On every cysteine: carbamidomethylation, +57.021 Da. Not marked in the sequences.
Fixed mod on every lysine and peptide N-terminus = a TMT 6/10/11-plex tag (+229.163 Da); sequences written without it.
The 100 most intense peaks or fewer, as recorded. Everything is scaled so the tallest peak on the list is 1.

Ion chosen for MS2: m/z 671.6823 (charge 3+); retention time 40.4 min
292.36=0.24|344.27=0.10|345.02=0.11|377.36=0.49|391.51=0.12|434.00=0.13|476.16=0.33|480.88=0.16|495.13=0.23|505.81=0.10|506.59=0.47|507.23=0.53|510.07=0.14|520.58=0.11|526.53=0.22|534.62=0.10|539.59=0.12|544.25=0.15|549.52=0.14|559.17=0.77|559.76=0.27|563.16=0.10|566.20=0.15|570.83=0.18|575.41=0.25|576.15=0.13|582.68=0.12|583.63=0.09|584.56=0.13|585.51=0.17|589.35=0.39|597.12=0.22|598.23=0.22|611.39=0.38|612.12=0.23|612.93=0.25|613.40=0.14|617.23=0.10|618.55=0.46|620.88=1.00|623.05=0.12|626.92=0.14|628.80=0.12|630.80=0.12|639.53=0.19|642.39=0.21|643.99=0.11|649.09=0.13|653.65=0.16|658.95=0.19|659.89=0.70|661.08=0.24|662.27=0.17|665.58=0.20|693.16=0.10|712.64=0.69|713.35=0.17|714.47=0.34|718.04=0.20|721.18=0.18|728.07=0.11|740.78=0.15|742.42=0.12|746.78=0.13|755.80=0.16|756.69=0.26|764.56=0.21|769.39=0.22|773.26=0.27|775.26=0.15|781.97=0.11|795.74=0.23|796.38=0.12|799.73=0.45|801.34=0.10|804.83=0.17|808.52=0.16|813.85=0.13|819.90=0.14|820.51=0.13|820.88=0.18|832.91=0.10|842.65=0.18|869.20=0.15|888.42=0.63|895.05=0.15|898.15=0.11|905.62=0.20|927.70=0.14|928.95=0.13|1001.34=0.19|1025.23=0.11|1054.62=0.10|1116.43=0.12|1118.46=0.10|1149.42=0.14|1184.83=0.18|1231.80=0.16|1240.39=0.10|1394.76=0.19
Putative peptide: FPHGNDDIDIALAETR
Probability: 0.99
Modified residues: only the fixed ones; Elemental formula: C85[13C]4H138N23[15N]O29; Monoisotopic mass: 2012.0166 Da; Cleavages seen: 9 of 15; Termini: one end was not made by the enzyme
Matched peaks: 476.16 y4, 589.35 y5, 773.26 y7, 888.42 y8, 1116.43 y10, 559.17 y10++, 377.36 b1, 611.39 b3, 507.23 b7++, 563.16 b8++, 1240.39 b9, 620.88 b9++, 712.64 b11++, 769.39 b12++, 804.83 b13++

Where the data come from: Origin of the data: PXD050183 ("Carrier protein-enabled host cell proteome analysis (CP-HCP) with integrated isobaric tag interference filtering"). This sample is of Escherichia coli origin. Sample details: strain: DH5-alpha; material: cell lysate digest; medium: LB broth. Peptides were produced with trypsin as the protease. Tandem mass spectra were obtained on Orbitrap Fusion by means of CID fragmentation. Fragment tolerance: 0.5 m/z.